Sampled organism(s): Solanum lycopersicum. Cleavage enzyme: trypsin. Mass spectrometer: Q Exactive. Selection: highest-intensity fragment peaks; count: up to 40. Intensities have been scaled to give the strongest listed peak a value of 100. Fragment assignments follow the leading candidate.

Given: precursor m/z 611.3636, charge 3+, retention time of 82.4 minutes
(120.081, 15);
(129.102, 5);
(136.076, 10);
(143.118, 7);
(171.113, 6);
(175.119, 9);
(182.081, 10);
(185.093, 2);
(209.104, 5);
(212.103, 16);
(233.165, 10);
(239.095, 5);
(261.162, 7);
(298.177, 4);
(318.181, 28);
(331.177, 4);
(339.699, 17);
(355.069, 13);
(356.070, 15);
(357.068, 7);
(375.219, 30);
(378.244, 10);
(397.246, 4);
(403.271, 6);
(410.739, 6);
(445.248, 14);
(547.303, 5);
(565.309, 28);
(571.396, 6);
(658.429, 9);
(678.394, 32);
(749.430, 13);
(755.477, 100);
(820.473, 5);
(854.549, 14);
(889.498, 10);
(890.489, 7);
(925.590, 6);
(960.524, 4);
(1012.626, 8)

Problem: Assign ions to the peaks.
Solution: 175.119: y1 +R; 571.396: y5; 658.429: y6 +S; 755.477: y7 +P; 378.244: y7(2+); 854.549: y8 +V; 925.590: y9 +A; 1012.626: y10 +S; 209.104: b2 +HA; 565.309: b6; 678.394: b7 +I; 339.699: b7(2+); 749.430: b8 +A; 375.219: b8(2+); 820.473: b9 +A; 410.739: b9(2+); 547.303: b6-18; 889.498: b10-18; 445.248: b10-18(2+); 960.524: b11-18; 143.118: internal-AV-28; 171.113: internal-AV; 185.093: internal-PS; 298.177: internal-PSL; 397.246: internal-VPSL

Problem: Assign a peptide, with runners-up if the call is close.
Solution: HAVVSAIAASAVPSLVLAR
P(correct): 99%

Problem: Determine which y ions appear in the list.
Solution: y1, y5, y6, y7, y8, y9 and y10.